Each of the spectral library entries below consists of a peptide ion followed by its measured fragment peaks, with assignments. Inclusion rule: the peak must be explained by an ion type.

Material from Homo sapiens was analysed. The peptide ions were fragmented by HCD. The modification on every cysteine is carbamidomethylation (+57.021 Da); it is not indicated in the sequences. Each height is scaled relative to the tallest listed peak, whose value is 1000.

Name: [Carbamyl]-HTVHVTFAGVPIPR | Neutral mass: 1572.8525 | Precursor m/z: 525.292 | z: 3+
MZ;rel_int;annotation
120.081;514;imm F
129.102;481;internal-GV-CO
153.077;64;a1
157.097;57;internal-GV
175.119;217;y1
181.072;55;b1
183.149;137;internal-PI-CO
211.145;62;internal-PI
237.134;63;internal-VH
241.658;165;y4²⁺
255.145;297;y2-NH3
259.627;77;b4²⁺
272.172;303;y2
309.162;54;b5²⁺
320.172;59;internal-TVH-H2O
338.183;174;internal-TVH
350.680;177;b6-H2O²⁺
359.685;104;b6²⁺
363.178;64;b3-H2O
381.188;73;b3
385.255;57;y3
424.215;72;b7-H2O²⁺
482.308;1000;y4
518.246;148;b4
617.316;73;b5
638.398;327;y6
700.352;54;b6-H2O
709.435;236;y7
856.504;191;y8
957.551;178;y9
993.492;57;b9
//
Conf.: high, 99%